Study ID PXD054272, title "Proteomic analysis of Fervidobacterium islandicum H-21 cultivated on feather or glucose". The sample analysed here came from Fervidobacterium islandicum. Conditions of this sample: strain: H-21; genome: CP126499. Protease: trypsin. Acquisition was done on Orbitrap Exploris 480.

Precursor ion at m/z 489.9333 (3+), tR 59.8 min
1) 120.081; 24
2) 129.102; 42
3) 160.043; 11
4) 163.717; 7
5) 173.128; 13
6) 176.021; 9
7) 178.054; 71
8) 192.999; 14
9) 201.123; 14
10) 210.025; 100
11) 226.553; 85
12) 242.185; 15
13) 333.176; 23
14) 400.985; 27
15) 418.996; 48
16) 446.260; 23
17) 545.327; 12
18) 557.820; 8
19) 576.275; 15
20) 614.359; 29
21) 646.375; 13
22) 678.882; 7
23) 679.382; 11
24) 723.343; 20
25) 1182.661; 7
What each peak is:
333.176,y3
446.260,y4
545.327,y5
646.375,y6
576.275,b5
723.343,b6
120.081,immonium F
Matches:
  NGKFEFVTVIKGE - confident
Modifications: none; Elemental formula: C68H106N16O20; Bonds covered: 6 of 12; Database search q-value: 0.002; Organism: Fervidobacterium islandicum; Observed mass: 1466.778 Da